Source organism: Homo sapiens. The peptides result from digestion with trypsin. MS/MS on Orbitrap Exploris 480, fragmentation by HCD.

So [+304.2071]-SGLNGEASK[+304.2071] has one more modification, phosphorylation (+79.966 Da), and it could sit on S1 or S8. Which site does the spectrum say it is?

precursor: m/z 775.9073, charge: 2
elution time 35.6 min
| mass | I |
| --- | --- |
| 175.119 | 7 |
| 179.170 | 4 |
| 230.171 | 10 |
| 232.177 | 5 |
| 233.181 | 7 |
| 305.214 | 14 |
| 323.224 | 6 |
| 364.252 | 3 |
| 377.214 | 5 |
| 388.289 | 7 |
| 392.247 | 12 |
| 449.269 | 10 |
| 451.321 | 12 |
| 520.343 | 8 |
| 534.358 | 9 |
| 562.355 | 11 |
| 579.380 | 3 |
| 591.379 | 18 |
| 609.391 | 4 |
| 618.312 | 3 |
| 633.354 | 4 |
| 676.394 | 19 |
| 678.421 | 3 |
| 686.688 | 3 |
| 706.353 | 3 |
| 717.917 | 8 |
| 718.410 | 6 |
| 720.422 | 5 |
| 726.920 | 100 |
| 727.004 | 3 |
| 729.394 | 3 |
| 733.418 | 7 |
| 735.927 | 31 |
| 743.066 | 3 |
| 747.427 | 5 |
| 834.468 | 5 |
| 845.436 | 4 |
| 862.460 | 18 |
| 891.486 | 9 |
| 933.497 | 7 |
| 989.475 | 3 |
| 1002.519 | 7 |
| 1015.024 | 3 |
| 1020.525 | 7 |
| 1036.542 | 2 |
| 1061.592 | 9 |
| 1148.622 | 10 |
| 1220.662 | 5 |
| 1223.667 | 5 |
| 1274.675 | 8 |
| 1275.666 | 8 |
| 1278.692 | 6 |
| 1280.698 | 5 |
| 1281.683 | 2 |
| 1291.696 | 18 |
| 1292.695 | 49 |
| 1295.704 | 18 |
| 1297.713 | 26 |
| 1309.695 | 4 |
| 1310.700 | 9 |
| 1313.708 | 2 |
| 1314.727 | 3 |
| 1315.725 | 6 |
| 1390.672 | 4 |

The peptide is [+304.2071]-SGLNGEAS[+79.9663]K[+304.2071], with the modification on S8. b1 at 392.247, b4 at 676.394 and b6 at 862.460: consistent with S8, not with S1.

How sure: 99%
Peak annotations:
m/z 305.214: cleaved tag
m/z 364.252: a1
m/z 392.247: b1
m/z 449.269: b2
m/z 451.321: y1
m/z 520.343: y2-H3PO4
m/z 534.358: a3
m/z 562.355: b3
m/z 591.379: y3-H3PO4
m/z 676.394: b4
m/z 720.422: y4-H3PO4
m/z 726.920: prec-H3PO4^2+
m/z 733.418: b5
m/z 834.468: a6
m/z 845.436: b6-NH3
m/z 862.460: b6
m/z 891.486: y6-H3PO4
m/z 933.497: b7
m/z 1002.519: b8-H3PO4
m/z 1061.592: y8-H3PO4